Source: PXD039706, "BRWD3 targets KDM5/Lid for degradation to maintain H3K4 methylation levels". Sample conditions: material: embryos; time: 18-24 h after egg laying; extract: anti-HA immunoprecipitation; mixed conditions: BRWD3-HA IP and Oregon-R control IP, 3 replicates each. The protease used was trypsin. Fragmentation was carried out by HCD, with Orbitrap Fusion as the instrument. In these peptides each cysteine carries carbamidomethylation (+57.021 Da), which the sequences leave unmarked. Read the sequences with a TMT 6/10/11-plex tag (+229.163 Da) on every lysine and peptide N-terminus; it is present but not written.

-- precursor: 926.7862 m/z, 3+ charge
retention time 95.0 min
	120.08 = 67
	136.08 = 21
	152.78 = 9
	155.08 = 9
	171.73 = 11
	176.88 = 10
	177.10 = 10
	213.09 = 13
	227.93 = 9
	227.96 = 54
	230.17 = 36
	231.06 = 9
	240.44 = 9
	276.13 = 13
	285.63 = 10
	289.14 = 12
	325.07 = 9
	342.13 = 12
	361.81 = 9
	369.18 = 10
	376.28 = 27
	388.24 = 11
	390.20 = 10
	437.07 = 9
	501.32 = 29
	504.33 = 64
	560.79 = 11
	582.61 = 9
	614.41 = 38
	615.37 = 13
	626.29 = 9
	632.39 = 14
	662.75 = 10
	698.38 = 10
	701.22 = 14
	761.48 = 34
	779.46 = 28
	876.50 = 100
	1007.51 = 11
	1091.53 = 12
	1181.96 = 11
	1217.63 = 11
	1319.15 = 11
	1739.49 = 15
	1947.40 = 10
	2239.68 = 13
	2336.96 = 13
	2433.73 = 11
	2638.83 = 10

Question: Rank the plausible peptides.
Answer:
1. SALLFDPDEEDDEFFFQGAK | 0.99

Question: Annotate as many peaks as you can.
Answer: b6+ = 876.50 | imm F = 120.08 | y3+ = 504.33 | b4+ = 614.41 | whole tag = 230.17 | b5+ = 761.48 | b3+ = 501.32 | y5+ = 779.46 | y1+ = 376.28 | internal PDEEDD = 701.22 | y4+ = 632.39 | internal DP = 213.09 | internal FQ = 276.13 | y4-NH3+ = 615.37 | internal PDE = 342.13 | b9+ = 1217.63 | b2+ = 388.24 | internal DD = 231.06